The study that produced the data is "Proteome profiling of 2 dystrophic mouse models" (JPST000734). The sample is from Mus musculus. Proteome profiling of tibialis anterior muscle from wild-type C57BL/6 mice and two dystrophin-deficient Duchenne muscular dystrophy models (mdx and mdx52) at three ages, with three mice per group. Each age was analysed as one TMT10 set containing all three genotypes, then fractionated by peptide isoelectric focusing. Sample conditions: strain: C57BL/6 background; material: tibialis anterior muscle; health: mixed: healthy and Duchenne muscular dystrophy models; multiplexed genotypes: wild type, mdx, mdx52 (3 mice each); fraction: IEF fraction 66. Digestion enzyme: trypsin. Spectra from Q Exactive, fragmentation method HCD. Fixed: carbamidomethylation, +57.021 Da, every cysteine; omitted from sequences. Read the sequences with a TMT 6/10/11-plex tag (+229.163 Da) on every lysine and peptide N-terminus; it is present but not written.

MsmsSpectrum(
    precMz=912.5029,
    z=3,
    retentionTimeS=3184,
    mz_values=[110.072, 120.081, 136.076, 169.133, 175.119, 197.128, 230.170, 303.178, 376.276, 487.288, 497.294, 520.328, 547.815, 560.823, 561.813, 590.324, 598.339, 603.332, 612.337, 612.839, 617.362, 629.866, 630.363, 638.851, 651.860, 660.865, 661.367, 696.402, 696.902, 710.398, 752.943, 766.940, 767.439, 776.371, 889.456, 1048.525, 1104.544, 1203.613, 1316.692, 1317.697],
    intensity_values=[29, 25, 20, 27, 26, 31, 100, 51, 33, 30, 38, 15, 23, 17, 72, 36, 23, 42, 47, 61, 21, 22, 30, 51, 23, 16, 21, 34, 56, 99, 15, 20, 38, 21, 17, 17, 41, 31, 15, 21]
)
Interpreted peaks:
imm. Y 136.076
internal PV-CO 169.133
y1 175.119
internal PV 197.128
whole tag 230.170
y2 303.178
b5^2+ 497.294
b6^2+ 561.813
b7-H2O^2+ 603.332
b7^2+ 612.337
b7^2+ M+1 612.839
b8-H2O^2+ 651.860
b8^2+ 660.865
b8^2+ M+1 661.367
b9^2+ 710.398
b10^2+ 766.940
y6 776.371
y7 889.456
y10 1104.544
y11 1203.613
y12 1316.692
y12 M+1 1317.697
Candidate: GYKGEETPVIVGSALCALEQR - 0.99
Modified residues: only the fixed ones | Molecular formula: C114[13C]8H201N29[15N]2O37S | Precursor mass error: +5.1 ppm | Explained intensity: 62% | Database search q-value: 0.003 | Protein match: Elongation factor Tu, mitochondrial (Tufm, Q8BFR5) | Organism: Mus musculus | Measured neutral mass: 2734.487 Da | Order not fixed by the main ion series: G1-E5, G12-A14, C16-E19